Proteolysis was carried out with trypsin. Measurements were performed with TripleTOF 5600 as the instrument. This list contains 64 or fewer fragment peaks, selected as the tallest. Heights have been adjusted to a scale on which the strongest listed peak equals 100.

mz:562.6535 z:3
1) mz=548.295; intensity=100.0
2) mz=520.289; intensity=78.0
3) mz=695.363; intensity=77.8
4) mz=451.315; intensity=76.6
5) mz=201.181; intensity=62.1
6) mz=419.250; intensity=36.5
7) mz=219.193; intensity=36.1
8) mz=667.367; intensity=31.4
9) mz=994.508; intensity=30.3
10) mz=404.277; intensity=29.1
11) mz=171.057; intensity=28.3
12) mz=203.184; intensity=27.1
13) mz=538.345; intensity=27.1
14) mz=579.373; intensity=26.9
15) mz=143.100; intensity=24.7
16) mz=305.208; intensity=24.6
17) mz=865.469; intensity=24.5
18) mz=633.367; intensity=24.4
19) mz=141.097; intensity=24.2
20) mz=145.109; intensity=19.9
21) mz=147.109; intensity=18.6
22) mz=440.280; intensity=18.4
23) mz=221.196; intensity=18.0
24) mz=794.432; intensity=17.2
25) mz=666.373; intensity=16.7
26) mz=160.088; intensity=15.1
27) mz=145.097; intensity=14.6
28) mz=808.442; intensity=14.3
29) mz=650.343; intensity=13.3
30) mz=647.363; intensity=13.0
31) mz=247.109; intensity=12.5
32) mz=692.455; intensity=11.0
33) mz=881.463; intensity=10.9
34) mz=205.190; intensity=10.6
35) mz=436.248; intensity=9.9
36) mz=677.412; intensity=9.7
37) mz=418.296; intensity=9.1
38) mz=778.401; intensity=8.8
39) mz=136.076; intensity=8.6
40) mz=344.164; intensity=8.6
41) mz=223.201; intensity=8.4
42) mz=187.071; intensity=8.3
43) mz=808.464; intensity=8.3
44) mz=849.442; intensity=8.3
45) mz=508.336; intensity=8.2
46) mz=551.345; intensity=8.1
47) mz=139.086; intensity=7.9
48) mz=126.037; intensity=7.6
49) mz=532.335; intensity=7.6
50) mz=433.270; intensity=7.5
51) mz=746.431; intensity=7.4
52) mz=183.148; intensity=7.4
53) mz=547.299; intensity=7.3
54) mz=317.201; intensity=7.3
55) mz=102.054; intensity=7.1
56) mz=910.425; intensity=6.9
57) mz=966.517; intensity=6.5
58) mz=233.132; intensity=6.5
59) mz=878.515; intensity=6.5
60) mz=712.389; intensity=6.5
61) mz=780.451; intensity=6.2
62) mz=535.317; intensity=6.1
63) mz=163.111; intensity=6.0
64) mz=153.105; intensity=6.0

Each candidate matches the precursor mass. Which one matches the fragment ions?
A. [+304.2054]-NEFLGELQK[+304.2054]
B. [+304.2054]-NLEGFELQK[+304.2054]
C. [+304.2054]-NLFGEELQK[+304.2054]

A, that is, [+304.2054]-NEFLGELQK[+304.2054]. Matches among the b and y ions: 10 for A, 7 for B and 7 for C.

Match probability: 0.90
Peak assignments: 102.054 E immonium | 305.208 cleaved tag | 419.250 b(1) | 451.315 y(1) | 548.295 b(2) | 579.373 y(2) | 667.367 a(3) | 692.455 y(3) | 695.363 b(3) | 780.451 a(4) | 808.442 b(4) | 865.469 b(5) | 878.515 y(5) | 966.517 a(6) | 994.508 b(6)